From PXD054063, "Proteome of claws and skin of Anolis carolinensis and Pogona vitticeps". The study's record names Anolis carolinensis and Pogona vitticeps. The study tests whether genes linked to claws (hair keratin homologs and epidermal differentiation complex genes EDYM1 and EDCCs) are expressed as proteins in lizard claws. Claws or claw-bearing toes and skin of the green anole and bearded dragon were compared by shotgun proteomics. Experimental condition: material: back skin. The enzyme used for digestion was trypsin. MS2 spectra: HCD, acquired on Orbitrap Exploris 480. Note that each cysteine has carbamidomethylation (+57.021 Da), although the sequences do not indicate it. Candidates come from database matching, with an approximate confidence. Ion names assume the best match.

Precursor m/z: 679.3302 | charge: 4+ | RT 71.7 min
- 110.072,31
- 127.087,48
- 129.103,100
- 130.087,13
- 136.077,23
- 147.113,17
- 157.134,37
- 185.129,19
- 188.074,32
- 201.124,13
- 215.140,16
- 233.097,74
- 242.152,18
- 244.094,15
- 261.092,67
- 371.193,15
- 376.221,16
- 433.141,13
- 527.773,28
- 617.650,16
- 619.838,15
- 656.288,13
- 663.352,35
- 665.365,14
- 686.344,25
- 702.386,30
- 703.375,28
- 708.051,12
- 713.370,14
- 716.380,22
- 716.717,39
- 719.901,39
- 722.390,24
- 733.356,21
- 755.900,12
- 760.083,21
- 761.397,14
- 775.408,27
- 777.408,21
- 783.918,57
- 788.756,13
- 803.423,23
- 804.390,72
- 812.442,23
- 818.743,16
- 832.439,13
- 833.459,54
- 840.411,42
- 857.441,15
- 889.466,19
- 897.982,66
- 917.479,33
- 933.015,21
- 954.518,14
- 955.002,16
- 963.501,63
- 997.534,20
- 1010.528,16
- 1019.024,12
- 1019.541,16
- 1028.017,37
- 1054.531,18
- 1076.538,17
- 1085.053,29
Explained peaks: 147.11 y1+, 376.22 y3+, 619.84 y11++, 663.35 y12++, 719.90 y13++, 783.92 y14++, 833.46 y15++, 897.98 y16++, 963.50 y17++, 1028.02 y18++, 1085.05 y19++, 761.40 y20+++, 818.74 y22+++, 261.09 b2+, 433.14 b4+, 129.10 y1-H2O+, 130.09 y1-NH3+, 775.41 y14-NH3++, 889.47 y16-NH3++, 1019.02 y18-H2O++, 1076.54 y19-NH3++, 233.10 a2+, 157.13 internal-LA-CO, 185.13 internal-LA, 201.12 internal-LS, 242.15 internal-QL, 244.09 internal-NE, 110.07 H immonium
Ranked matches:
1. MEGDLNEMEVQLSHANRLAAETQK (very high)
PTMs: none
Elemental formula: C111H184N34O41S2
Calculated monoisotopic mass: 2713.2800 Da
Precursor error: +4.3 ppm
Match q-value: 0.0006
Species: Pogona vitticeps
Stretches of unproven order: M1-E2, G3-D4, H14-E21, T22-Q23